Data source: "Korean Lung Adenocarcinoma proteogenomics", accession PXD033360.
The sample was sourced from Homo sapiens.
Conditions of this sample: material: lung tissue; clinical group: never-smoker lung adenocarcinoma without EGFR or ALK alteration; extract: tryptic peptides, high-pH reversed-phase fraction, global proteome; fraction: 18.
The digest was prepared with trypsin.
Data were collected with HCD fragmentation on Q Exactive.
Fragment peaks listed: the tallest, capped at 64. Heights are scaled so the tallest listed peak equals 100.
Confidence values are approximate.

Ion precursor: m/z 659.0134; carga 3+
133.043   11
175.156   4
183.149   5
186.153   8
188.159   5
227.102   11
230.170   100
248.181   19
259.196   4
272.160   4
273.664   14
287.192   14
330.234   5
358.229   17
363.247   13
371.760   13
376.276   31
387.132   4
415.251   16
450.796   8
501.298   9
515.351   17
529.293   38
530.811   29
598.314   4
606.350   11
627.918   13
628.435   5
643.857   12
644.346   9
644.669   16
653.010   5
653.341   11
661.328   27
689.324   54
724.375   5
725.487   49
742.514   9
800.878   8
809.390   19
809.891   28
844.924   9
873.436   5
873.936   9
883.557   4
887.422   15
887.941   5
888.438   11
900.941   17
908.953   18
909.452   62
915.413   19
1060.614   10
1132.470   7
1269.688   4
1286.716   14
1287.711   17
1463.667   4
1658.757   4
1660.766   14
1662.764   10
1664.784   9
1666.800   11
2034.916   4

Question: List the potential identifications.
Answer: [TMT6plex]-GAGNC[Carbamidomethyl]PEC[Carbamidomethyl]GTPLRK[TMT6plex] - 99%

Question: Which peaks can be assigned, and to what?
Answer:
y1 +K[TMT6plex]	376.276
y4 +PLR	742.514
y4^2	371.760
y6^2 +GT	450.796
y7 +C[Carbamidomethyl]	1060.614
y7^2	530.811
y9 +PE	1286.716
y9^2	643.857
y13^2	844.924
b1 +[TMT6plex]-G	287.192
b2 +A	358.229
b3 +G	415.251
b4 +N	529.293
b5 +C[Carbamidomethyl]	689.324
b7 +PE	915.413
b9 +C[Carbamidomethyl]G	1132.470
y2-NH3	515.351
y3-NH3	628.435
y4-NH3	725.487
y4-NH3^2	363.247
y6-NH3	883.557
y9-NH3	1269.688
a1	259.196
a2	330.234
a4	501.298
a5	661.328
a7	887.422
prec-H2O^3	653.010
prec-NH3^3	653.341
int PE	227.102
int C[Carbamidomethyl]PE	387.132
C(cam) immonium	133.043
cleaved tag	230.170
y9 13C	1287.711

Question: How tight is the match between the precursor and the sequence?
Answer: That is an error of +0.1 ppm, since the calculated m/z is 659.0133.

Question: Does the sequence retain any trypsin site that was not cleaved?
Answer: 1 in total, after R13.

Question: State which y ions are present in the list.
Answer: y1, y4, y6, y7, y9 and y13.

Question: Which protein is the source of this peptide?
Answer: CDK-activating kinase assembly factor MAT1 (MNAT1, P51948), residues 42 to 55.